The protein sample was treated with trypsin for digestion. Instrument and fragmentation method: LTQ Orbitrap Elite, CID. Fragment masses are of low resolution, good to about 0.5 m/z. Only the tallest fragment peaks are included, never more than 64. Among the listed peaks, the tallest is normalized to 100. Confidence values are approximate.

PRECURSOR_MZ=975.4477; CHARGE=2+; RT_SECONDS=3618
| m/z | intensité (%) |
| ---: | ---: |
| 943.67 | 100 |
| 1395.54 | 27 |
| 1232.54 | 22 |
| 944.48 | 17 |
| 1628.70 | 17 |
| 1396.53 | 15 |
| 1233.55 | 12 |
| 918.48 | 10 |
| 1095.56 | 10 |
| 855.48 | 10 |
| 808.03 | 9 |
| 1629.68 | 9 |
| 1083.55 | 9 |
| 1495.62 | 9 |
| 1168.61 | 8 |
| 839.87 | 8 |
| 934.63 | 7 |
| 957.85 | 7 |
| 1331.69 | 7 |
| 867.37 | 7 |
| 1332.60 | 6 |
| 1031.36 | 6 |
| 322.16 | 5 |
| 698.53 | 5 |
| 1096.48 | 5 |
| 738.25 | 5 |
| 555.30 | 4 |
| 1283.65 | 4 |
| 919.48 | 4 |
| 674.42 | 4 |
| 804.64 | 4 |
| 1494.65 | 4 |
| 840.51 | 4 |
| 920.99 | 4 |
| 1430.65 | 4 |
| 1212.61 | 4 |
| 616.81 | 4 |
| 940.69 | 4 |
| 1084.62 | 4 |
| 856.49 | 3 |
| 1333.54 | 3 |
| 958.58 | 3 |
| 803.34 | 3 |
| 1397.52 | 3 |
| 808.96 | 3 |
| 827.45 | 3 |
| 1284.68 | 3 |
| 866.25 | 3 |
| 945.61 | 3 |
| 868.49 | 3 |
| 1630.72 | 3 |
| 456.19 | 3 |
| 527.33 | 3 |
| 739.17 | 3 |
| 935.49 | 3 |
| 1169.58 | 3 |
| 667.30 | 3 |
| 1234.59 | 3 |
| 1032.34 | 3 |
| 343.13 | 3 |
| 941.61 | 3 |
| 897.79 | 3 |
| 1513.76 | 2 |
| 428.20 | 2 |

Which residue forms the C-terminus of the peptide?
R, arginine.

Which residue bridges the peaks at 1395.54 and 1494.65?
gap=99.11; residue=valine (V); residue mass=99.07

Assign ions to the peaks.
322.16: y2
667.30: y5
738.25: y6
867.37: y7
1095.56: y9
1232.54: y10
616.81: y10^2
1395.54: y11
1494.65: y12
839.87: y14^2
343.13: b4
456.19: b5
555.30: b6
855.48: b8
1083.55: b10
1212.61: b11
1283.65: b12
1513.76: b14
1628.70: b15
1495.62: b14-H2O
527.33: a6
827.45: a8
739.17: y6 isotope
856.49: b8 isotope
868.49: y7 isotope
1084.62: b10 isotope
1096.48: y9 isotope
1233.55: y10 isotope
1284.68: b12 isotope
1396.53: y11 isotope
1629.68: b15 isotope

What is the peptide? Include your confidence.
GVDALVYHIDEATEDM(+15.99)R - confident, 99%

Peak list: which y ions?
y2, y5, y6, y7, y9, y10, y11, y12 and y14.

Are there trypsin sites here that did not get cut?
The peptide contains none.

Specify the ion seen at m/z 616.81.
The peak at m/z 616.81 is assigned to y10^2, which represents the last 10 residues (HIDEATEDMR), charge 2+.

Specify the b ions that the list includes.
b4, b5, b6, b8, b10, b11, b12, b14 and b15.